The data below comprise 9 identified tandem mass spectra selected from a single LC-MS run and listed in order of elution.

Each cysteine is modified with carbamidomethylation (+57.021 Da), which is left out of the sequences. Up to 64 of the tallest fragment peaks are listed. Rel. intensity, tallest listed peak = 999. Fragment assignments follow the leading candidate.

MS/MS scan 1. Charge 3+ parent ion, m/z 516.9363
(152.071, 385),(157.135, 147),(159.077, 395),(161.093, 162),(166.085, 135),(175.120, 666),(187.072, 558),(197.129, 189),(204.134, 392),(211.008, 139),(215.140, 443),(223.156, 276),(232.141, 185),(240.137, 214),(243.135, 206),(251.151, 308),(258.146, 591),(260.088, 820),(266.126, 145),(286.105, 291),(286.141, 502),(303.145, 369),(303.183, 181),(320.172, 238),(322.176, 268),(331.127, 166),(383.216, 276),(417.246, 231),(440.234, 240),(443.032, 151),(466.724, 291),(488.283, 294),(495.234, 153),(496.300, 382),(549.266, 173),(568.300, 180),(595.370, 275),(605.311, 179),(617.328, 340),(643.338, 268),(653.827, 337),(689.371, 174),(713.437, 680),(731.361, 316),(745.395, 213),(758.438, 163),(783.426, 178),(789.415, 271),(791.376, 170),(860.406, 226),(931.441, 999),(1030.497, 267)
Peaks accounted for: 175.120 y1 +R, 383.216 y3 +AH, 496.300 y4 +I, 595.370 y5 +V, 758.438 y6 +Y, 605.311 y10++, 243.135 b2 +IE, 791.376 b7, 240.137 y4-NH3++, 322.176 b3-H2O, 215.140 a2
Ranking:
#1 IEPHDQAYVIAHR, 99%

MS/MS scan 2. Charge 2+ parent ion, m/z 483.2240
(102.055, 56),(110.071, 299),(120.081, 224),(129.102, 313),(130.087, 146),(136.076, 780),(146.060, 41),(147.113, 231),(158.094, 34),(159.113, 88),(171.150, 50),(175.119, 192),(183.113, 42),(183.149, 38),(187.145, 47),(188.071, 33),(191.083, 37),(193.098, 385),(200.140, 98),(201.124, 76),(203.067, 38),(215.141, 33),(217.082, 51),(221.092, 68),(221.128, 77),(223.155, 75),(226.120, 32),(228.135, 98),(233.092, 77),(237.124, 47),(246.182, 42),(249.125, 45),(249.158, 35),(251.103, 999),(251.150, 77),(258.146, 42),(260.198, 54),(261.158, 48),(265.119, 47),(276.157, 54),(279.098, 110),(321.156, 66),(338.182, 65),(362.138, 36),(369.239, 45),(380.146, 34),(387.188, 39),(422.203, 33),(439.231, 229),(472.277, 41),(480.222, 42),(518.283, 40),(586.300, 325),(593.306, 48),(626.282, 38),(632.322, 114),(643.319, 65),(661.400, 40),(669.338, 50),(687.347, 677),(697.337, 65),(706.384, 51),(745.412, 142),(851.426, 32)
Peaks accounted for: 175.119 y1 +R, 338.182 y2 +Y, 439.231 y3 +T, 586.300 y4 +F, 687.347 y5 +T, 279.098 b2 +DY, 380.146 b3 +T, 158.094 y1-NH3, 321.156 y2-NH3, 422.203 y3-NH3, 669.338 y5-H2O, 362.138 b3-H2O, 251.103 a2, 221.128 int TF-CO, 237.124 int YT-CO, 249.125 int TF, 265.119 int YT, 120.081 imm. F, 136.076 imm. Y
Ranking:
#1 DYTFTYR, 99%

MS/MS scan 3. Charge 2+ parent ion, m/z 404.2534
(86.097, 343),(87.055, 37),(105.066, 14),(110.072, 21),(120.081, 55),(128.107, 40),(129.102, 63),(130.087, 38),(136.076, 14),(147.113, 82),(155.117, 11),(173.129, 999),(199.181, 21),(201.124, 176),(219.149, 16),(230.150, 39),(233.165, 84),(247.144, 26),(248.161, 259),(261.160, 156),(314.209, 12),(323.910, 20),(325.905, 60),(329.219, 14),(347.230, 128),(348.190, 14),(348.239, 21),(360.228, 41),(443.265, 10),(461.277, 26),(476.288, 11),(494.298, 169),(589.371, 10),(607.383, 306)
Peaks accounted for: 147.113 y1 +K, 248.161 y2 +T, 347.230 y3 +V, 494.298 y4 +F, 607.383 y5 +I, 201.124 b2 +SI, 314.209 b3 +I, 461.277 b4 +F, 129.102 y1-H2O, 130.087 y1-NH3, 230.150 y2-H2O, 329.219 y3-H2O, 476.288 y4-H2O, 589.371 y5-H2O, 443.265 b4-H2O, 173.129 a2, 219.149 int FV-CO, 233.165 int IF-CO, 247.144 int FV, 261.160 int IF, 348.190 int FVT, 360.228 int IFV, 86.097 imm. L/I, 120.081 imm. F
Ranking:
#1 SIIFVTK, 99%

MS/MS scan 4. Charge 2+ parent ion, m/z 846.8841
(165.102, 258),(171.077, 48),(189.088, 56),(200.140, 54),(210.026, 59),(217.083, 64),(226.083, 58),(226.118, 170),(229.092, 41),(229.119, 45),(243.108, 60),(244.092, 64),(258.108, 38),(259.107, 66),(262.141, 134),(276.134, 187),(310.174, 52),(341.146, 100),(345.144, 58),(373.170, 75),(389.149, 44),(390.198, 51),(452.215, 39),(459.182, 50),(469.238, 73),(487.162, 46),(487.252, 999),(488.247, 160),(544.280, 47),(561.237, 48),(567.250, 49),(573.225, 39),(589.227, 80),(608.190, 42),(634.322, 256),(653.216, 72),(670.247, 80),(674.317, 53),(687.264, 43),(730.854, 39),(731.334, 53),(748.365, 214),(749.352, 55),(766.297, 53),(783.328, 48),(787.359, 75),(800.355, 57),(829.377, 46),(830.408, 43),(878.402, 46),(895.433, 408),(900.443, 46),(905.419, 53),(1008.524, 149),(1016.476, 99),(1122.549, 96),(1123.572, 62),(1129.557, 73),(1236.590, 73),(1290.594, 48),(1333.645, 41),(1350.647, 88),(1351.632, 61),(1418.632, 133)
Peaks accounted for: 310.174 y2 +YK, 544.280 y4 +YA, 787.359 y6 +NE, 900.443 y7 +I, 276.134 b2 +FQ, 259.107 b2-NH3
Ranking:
#1 FQECLDINEYAYK, 90%

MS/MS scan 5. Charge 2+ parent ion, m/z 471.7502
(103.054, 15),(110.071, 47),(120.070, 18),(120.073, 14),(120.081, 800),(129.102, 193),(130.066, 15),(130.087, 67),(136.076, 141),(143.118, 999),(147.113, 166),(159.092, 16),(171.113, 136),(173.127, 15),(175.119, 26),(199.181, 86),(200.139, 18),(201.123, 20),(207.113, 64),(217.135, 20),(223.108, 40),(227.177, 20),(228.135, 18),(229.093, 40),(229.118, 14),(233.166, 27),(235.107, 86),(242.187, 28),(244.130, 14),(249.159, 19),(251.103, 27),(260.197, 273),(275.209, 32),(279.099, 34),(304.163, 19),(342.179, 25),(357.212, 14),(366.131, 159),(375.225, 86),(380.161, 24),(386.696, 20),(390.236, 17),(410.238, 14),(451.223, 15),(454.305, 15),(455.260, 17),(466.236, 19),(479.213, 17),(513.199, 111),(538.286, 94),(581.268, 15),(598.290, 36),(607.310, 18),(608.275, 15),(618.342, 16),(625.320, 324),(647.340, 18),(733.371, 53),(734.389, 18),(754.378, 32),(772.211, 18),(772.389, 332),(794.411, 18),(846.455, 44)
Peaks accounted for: 147.113 y1 +K, 260.197 y2 +L, 375.225 y3 +D, 538.286 y4 +Y, 625.320 y5 +S, 772.389 y6 +F, 386.696 y6++, 171.113 b2 +GL, 129.102 y1-H2O, 130.087 y1-NH3, 242.187 y2-H2O, 357.212 y3-H2O, 607.310 y5-H2O, 754.378 y6-H2O, 143.118 a2, 201.123 int DL-CO, 207.113 int FS-CO, 223.108 int SY-CO, 229.118 int DL, 235.107 int FS, 251.103 int SY, 279.099 int YD, 366.131 int SYD, 479.213 int SYDL, 513.199 int FSYD, 120.081 imm. F, 136.076 imm. Y
Ranking:
#1 GLFSYDLK, 99%
Probably mixed in: LINNIIDDIDKK, charge 3, m/z 471.94; its peaks: 227.177 b2, 275.209 y2, 390.236 y3, 455.260 b4, 733.371 y6, 846.455 y7

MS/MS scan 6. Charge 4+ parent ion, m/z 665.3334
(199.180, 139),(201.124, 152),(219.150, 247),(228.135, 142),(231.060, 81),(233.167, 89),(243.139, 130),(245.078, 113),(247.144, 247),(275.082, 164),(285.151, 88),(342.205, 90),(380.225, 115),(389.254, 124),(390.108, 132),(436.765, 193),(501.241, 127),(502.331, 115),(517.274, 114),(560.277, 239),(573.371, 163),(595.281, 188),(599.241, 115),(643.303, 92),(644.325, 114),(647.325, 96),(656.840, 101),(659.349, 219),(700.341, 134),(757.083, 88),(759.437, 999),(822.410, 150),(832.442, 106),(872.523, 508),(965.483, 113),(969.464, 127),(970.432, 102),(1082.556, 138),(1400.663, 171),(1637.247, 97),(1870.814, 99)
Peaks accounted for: 389.254 y3 +NKK, 502.331 y4 +I, 573.371 y5 +A, 759.437 y7 +GE, 380.225 y7++, 872.523 y8 +L, 436.765 y8++, 832.442 y15++, 965.483 y17++ +HE, 757.083 y20+++ +ILI, 275.082 b2 +NC, 390.108 b3 +D, 599.241 b5-NH3, 970.432 b17-NH3++, 228.135 int IN, 231.060 int DD, 245.078 int DE, 342.205 int DIL
Ranking:
#1 NCDILIHEATFDDELLGEAINKK, 90%

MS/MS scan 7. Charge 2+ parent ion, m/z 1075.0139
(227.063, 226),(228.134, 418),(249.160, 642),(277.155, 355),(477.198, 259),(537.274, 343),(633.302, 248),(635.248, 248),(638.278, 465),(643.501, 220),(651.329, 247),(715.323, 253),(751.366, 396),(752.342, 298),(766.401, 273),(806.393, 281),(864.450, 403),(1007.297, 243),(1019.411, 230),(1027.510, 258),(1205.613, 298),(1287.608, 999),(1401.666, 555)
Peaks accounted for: 638.278 y5, 751.366 y6 +L, 864.450 y7 +L, 1027.510 y8 +Y, 1287.608 y10 +PY, 1401.666 y11 +N, 277.155 b2 +LY, 806.393 y13-NH3++, 249.160 a2, 228.134 int NI, 537.274 int PYYL
Ranking:
#1 LYEDNINPYYLLNDFDK, 90%

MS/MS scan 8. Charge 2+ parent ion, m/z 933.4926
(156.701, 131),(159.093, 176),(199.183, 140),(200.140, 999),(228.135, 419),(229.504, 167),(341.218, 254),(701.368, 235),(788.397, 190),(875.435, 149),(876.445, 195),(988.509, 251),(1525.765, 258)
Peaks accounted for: 701.368 y5, 788.397 y6 +S, 875.435 y7 +S, 988.509 y8 +L, 1525.765 y13, 228.135 b2 +NI, 341.218 b3 +L, 200.140 a2
Ranking:
#1 NILSSSYLLSSPFYFK, 90%

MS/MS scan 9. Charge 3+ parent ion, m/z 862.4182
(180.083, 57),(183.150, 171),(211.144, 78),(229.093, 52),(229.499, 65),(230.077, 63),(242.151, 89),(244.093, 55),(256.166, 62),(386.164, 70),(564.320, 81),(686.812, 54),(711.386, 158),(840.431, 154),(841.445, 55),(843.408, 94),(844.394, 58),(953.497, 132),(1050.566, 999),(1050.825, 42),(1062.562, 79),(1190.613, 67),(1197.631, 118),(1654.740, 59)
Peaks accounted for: 564.320 y4, 711.386 y5 +F, 840.431 y6 +E, 1050.566 y8 +PL, 1197.631 y9 +F, 256.166 b3 +AAI, 843.408 b8, 183.150 int PL-CO, 211.144 int PL, 229.093 int NN, 242.151 int IQ
Ranking:
#1 AAIQNMDVESTNNFPLEFFIER, 90%

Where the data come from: Conditions of this sample: organism: Plasmodium falciparum; strain: NF54; extract: streptavidin pull-down of biotinylated proteins; method: nanoLC-MS/MS Orbitrap Exploris 480 DDA positive mode. Cleaved with trypsin. Fragment ions were generated by HCD.